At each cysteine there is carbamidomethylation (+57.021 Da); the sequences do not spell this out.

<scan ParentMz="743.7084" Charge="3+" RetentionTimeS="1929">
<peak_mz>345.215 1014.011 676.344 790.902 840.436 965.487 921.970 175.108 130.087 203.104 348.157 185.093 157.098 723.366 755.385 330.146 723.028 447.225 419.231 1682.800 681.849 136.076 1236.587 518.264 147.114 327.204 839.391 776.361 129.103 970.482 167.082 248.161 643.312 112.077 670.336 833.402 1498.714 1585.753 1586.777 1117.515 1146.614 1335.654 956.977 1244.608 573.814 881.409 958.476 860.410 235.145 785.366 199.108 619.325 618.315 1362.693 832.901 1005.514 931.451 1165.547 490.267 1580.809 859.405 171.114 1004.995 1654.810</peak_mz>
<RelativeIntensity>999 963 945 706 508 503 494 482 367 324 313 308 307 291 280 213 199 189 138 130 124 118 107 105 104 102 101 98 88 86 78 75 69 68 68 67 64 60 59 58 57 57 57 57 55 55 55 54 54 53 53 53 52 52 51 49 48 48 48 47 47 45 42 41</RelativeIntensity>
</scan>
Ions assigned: int(VG-CO) 129.103; imm(Y) 136.076; int(VG) 157.098; int(VA) 171.114; a2 175.108; b2-H2O 185.093; int(TP) 199.108; b2 203.104; int(PSY-H2O) 330.146; int(PSY) 348.157; int(VAFT) 419.231; int(PSYV) 447.225; int(PSYVA) 518.264; y11 2+ 573.814; y19 3+ 676.344; y13 2+ 681.849; y14 2+ 755.385; y15 2+ 790.902; y16 2+ 840.436; y17 2+ 921.970; y18-NH3 2+ 956.977; y18 2+ 965.487; y19 2+ 1014.011; y11 1146.614; y12-NH3 1244.608; y13 1362.693; y15 1580.809
Peptide call: TTPSYVAFTDTERLVGDAAKS 90%
Modifications: none | Calculated monoisotopic mass: 2228.0961 Da | Neutral mass: 2228.103 Da

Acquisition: Sampled organism(s): Homo sapiens. For these spectra the fragmentation method was HCD.